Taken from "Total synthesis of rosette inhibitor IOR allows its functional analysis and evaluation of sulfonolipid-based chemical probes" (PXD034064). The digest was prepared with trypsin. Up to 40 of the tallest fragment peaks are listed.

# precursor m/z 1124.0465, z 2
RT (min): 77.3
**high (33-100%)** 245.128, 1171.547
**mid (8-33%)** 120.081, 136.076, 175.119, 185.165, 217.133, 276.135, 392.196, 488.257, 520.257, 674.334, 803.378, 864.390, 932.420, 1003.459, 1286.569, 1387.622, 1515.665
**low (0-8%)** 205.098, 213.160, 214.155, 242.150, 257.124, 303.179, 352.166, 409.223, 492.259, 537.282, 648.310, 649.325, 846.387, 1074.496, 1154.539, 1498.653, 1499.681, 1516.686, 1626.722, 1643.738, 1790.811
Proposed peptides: {"LVPFFQQTDPAAEEWGQQR": "high"}
Chemical formula: C102H147N27O31
Monoisotopic mass: 2246.0756 Da
Share of listed intensity explained: 81%
Bonds covered: 14 of 18
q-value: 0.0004
Observed mass: 2246.078 Da
Stretches of unproven order: L1-V2, P3-F4, G16-Q17
Identified fragments: 120.08 imm(F), 175.12 y1, 185.17 a2, 213.16 b2, 217.13 internal-PF-CO, 245.13 internal-PF, 257.12 internal-QQ, 276.14 internal-FQ, 303.18 y2, 392.20 internal-PFF, 488.26 y4, 520.26 internal-PFFQ, 648.31 internal-PFFQQ, 674.33 y5, 803.38 y6, 932.42 y7, 1003.46 y8, 1074.50 y9, 1171.55 y10, 1286.57 y11, 1387.62 y12, 1498.65 y13-NH3, 1626.72 y14-NH3, 1643.74 y14, 1790.81 y15